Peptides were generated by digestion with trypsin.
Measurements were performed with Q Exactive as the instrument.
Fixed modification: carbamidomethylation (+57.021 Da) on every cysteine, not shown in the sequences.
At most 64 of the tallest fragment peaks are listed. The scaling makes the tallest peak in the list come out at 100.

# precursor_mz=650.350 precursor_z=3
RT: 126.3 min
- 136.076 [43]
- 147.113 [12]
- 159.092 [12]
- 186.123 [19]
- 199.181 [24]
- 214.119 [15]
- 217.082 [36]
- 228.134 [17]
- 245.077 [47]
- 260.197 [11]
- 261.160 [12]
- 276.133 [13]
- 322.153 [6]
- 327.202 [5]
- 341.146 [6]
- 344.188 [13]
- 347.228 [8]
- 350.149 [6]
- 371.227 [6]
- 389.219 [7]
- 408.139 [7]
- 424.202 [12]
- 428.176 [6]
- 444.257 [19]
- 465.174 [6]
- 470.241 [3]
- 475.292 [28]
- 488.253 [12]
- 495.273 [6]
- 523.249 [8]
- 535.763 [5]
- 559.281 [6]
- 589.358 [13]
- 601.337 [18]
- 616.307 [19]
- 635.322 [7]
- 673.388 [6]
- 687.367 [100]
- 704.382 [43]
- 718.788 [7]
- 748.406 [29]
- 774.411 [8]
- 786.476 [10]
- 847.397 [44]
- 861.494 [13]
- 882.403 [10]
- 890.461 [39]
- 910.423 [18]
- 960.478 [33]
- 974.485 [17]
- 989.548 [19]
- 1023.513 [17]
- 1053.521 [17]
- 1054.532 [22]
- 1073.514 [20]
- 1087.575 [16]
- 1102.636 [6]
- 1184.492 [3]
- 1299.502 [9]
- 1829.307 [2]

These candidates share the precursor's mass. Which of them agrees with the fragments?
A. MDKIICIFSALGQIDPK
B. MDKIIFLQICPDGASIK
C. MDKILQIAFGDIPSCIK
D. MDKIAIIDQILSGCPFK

Answer: B
The matched b and y ions number 3 for A, 16 for B, 4 for C and 4 for D.

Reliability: 99%
Peak labels: 687.37 y7, 847.40 y8, 960.48 y9, 748.41 b6, 475.29 y5, 989.55 b8, 601.34 b5, 861.49 b7, 344.19 y7 2+, 147.11 y1, 488.25 b4, 424.20 y8 2+, 260.20 y2, 347.23 y3, 389.22 int FLQ, 1102.64 b9, 495.27 b8 2+, 428.18 int PDGAS, 341.15 int PDGA, 535.76 y10-H2O 2+, 470.24 b4-H2O
Looks chimeric with: DEYWDLSELK, charge 2, m/z 649.30; its peaks: 245.08 b2, 408.14 b3, 589.36 y5, 704.38 y6, 890.46 y7, 1053.52 y8